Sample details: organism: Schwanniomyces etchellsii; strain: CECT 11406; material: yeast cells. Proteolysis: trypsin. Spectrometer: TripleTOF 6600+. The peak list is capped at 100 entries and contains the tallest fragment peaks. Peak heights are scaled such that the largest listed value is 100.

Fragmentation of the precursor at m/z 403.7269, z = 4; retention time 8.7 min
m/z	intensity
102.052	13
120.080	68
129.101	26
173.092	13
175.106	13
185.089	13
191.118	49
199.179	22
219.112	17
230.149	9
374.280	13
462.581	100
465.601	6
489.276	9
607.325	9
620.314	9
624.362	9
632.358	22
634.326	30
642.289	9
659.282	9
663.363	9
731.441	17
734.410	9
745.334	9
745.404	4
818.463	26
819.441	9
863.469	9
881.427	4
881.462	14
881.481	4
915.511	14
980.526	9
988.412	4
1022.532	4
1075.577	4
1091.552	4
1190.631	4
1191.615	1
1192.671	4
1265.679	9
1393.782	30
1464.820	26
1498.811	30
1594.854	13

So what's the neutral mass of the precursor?
1610.878 Da, obtained as 4 × (m/z − 1.00728).

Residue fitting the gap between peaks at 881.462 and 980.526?
They sit 99.064 apart, and that matches valine (V) (residue mass 99.068).

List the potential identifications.
FAQRPPPSVEEVKK
Reliability: secure, 99%

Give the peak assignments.
  120.08 Imm-F
  129.10 y1-H2O
  191.12 a2
  219.11 b2
  374.28 y3
  624.36 y11-H2O(2+)
  632.36 y5
  731.44 y6
  818.46 y7
  863.47 b8-H2O
  881.46 b8
  915.51 y8
  980.53 b9
  1091.55 b10-H2O
  1393.78 y12
  1464.82 y13

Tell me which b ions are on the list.
b2, b8 and b9.

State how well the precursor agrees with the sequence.
Error +0.3 ppm vs. calculated m/z 403.7268.